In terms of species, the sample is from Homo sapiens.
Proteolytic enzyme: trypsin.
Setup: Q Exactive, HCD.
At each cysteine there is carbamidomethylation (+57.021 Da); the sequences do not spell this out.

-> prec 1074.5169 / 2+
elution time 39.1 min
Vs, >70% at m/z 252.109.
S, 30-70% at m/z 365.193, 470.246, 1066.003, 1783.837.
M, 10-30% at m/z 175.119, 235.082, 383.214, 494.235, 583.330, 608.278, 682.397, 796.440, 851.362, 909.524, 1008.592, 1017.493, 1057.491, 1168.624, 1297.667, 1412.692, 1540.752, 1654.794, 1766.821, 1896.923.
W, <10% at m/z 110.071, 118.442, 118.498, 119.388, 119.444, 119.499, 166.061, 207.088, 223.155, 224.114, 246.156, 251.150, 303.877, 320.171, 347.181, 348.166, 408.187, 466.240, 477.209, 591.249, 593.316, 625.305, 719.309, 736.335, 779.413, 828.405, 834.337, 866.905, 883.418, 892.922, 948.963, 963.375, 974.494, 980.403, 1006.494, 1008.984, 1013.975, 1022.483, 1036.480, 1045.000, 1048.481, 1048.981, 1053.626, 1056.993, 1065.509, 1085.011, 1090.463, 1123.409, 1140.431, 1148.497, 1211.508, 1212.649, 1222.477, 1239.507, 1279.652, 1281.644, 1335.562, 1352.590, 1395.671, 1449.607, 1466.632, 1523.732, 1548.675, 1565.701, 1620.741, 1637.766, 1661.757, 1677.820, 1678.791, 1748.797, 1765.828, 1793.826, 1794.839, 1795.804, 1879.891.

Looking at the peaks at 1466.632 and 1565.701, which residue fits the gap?
Between the peaks lies a gap of 99.069, matching valine (V), for which the residue mass is 99.068.

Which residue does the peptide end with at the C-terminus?
Arginine (R)

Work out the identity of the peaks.
| m/z | ion |
|---|---|
| 175.119 | y1 |
| 246.156 | y2 |
| 383.214 | y3 |
| 470.246 | y4 |
| 583.330 | y5 |
| 682.397 | y6 |
| 796.440 | y7 |
| 909.524 | y8 |
| 1008.592 | y9 |
| 1168.624 | y10 |
| 1297.667 | y11 |
| 1412.692 | y12 |
| 1540.752 | y13 |
| 1654.794 | y14 |
| 1783.837 | y15 |
| 1896.923 | y16 |
| 948.963 | y16^2 |
| 1017.493 | y17^2 |
| 252.109 | b2 |
| 365.193 | b3 |
| 494.235 | b4 |
| 608.278 | b5 |
| 736.335 | b6 |
| 851.362 | b7 |
| 980.403 | b8 |
| 1140.431 | b9 |
| 1239.507 | b10 |
| 1352.590 | b11 |
| 1466.632 | b12 |
| 1565.701 | b13 |
| 1678.791 | b14 |
| 1765.828 | b15 |
| 883.418 | b15^2 |
| 779.413 | y7-NH3 |
| 1279.652 | y11-H2O |
| 1395.671 | y12-NH3 |
| 1523.732 | y13-NH3 |
| 1637.766 | y14-NH3 |
| 1766.821 | y15-NH3 |
| 1879.891 | y16-NH3 |
| 1008.984 | y17-NH3^2 |
| 235.082 | b2-NH3 |
| 347.181 | b3-H2O |
| 348.166 | b3-NH3 |
| 477.209 | b4-NH3 |
| 591.249 | b5-NH3 |
| 719.309 | b6-NH3 |
| 834.337 | b7-NH3 |
| 963.375 | b8-NH3 |
| 1123.409 | b9-NH3 |
| 1222.477 | b10-NH3 |
| 1335.562 | b11-NH3 |
| 1449.607 | b12-NH3 |
| 1548.675 | b13-NH3 |
| 1661.757 | b14-NH3 |
| 1748.797 | b15-NH3 |
| 224.114 | a2 |
| 466.240 | a4 |
| 1211.508 | a10 |
| 1065.509 | precursor-H2O^2 |
| 1066.003 | precursor-NH3^2 |
| 223.155 | internal HI-CO |
| 251.150 | internal HI |
| 110.071 | H immonium |

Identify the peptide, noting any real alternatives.
NHIENQDECVLNVISHAR (prob. 0.99)

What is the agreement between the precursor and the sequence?
Error in ppm: +0.7 (calculated m/z 1074.5162).

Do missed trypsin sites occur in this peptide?
Missed cleavages: none.

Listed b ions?
b2, b3, b4, b5, b6, b7, b8, b9, b10, b11, b12, b13, b14 and b15.